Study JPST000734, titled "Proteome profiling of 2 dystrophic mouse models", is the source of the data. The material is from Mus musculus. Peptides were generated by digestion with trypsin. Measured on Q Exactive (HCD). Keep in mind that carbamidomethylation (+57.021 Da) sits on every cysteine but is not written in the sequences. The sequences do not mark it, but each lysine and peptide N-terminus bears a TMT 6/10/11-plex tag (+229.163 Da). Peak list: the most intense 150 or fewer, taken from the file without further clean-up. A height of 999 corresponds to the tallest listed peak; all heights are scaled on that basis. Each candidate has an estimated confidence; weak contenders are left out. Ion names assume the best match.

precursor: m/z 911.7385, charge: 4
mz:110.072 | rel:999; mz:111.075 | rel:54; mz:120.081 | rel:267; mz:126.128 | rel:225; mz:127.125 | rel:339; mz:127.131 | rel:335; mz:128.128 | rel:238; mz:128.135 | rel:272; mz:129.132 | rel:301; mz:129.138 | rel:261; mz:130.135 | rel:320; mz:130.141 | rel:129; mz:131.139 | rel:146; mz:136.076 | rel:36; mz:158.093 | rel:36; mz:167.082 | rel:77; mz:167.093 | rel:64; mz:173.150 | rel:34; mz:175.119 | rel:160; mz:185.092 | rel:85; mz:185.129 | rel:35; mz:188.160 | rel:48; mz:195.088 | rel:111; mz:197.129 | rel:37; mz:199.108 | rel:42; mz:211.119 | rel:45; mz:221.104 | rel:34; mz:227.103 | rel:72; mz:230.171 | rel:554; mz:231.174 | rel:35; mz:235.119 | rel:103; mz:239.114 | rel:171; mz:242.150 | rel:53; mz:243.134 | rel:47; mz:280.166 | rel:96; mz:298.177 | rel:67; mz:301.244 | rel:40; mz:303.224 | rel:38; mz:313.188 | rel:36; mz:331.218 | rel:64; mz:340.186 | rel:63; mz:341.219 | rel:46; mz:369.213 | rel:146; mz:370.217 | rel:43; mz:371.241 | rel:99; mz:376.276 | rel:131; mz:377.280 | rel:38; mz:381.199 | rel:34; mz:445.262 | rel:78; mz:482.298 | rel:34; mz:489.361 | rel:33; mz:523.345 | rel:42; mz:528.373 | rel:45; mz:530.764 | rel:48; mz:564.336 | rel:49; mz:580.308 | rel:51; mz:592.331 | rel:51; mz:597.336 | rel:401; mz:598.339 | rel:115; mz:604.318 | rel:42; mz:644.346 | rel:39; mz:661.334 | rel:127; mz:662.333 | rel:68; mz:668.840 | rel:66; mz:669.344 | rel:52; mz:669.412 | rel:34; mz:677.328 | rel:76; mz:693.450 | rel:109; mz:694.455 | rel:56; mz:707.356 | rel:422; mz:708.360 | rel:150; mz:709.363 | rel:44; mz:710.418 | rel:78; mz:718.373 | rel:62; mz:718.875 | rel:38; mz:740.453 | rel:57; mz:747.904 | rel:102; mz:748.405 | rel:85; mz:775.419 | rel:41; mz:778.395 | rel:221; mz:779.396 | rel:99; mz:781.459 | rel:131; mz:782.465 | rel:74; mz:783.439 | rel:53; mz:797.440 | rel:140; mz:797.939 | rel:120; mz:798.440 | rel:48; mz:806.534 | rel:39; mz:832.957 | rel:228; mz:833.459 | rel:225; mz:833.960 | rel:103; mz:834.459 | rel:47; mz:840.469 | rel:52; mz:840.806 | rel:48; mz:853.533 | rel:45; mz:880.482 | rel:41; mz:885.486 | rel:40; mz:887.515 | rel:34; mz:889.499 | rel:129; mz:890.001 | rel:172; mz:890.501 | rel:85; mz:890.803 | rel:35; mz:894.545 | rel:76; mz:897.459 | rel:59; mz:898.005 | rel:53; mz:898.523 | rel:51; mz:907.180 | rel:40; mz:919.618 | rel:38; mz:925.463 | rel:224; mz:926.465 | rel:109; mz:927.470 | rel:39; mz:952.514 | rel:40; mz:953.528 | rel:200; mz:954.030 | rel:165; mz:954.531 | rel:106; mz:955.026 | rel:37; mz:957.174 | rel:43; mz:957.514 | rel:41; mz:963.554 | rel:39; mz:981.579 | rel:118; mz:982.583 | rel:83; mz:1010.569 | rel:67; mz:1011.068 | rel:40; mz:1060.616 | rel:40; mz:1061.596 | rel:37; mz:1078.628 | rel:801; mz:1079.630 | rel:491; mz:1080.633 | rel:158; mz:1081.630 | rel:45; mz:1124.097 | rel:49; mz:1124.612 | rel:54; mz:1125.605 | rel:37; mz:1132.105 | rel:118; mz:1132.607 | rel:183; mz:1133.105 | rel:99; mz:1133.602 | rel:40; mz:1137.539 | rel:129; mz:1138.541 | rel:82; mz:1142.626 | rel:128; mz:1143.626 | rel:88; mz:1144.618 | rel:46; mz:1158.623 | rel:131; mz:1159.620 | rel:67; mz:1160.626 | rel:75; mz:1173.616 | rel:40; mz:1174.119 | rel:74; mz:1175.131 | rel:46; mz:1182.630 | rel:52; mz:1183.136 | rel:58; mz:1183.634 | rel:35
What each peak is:
175.119 y1
677.328 y5
1158.623 y10
331.218 b1
445.262 b2
592.331 b3
707.356 b4
778.395 b5
925.463 b6
1137.539 b8
747.904 b9 2+
797.440 b10 2+
832.957 b11 2+
889.499 b12 2+
953.528 b13 2+
890.803 b20 3+
158.093 y1-NH3
303.224 a1
564.336 a3
280.166 internal-PSL-H2O
298.177 internal-PSL
313.188 internal-AIQ
340.186 internal-IPE
369.213 internal-PSLA
482.298 internal-PSLAI
528.373 internal-KVA
669.412 internal-PDKV
740.453 internal-PDKVA
853.533 internal-PDKVAI
110.072 imm. H
120.081 imm. F
230.171 whole tag
126.128 reporter
127.125 reporter
127.131 reporter
128.128 reporter
128.135 reporter
129.132 reporter
129.138 reporter
130.135 reporter
130.141 reporter
131.139 reporter
111.075 imm. H isotope
231.174 whole tag isotope
370.217 internal-PSLA isotope
708.360 b4 isotope
709.363 b4 2nd isotope
748.405 b9 2+ isotope
779.396 b5 isotope
797.939 b10 2+ isotope
798.440 b10 2+ 2nd isotope
833.459 b11 2+ isotope
833.960 b11 2+ 2nd isotope
834.459 b11 2+ 3rd isotope
890.001 b12 2+ isotope
890.501 b12 2+ 2nd isotope
926.465 b6 isotope
927.470 b6 2nd isotope
954.030 b13 2+ isotope
954.531 b13 2+ 2nd isotope
955.026 b13 2+ 3rd isotope
1138.541 b8 isotope
1159.620 y10 isotope
1160.626 y10 2nd isotope
Assignment: TNFDAFPDKVAIQLNDTHPSLAIPELM(diox)R
Conf.: very likely
Could also be: nothing close
Explained intensity: 58% | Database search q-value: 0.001